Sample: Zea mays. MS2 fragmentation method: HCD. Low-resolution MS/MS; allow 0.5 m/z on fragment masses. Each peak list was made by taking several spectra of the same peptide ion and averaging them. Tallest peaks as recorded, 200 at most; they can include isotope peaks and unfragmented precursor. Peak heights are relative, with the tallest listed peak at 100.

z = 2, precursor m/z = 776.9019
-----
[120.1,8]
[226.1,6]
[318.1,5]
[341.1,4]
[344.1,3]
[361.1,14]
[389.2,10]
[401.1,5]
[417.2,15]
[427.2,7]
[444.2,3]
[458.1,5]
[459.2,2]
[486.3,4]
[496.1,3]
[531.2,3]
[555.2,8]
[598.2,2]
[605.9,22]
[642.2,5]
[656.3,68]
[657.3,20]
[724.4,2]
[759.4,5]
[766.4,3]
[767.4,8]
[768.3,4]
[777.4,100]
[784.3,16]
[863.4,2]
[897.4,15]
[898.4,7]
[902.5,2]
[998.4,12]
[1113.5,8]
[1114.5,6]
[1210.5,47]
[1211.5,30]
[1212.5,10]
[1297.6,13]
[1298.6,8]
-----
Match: VGVSPDTLQPTGPER, confident, 99%
Monoisotopic mass: 1551.7893 Da
Matched intensity: 52%
Order not fixed by the main ion series: V1-V3, T7-L8, Q9-T11, P13-R15
Annotated peaks:
- y6 or b7, 656.3
- y11, 1210.5
- y11+i, 1211.5
- y11(2+), 605.9
- y7, 784.3
- y8 or b9, 897.4
- y12, 1297.6
- y9, 998.4
- y10, 1113.5
- y12+i, 1298.6
- b6, 555.2
- y10+i, 1114.5
- y4, 458.1
- y3, 401.1
- y7-H2O, 766.4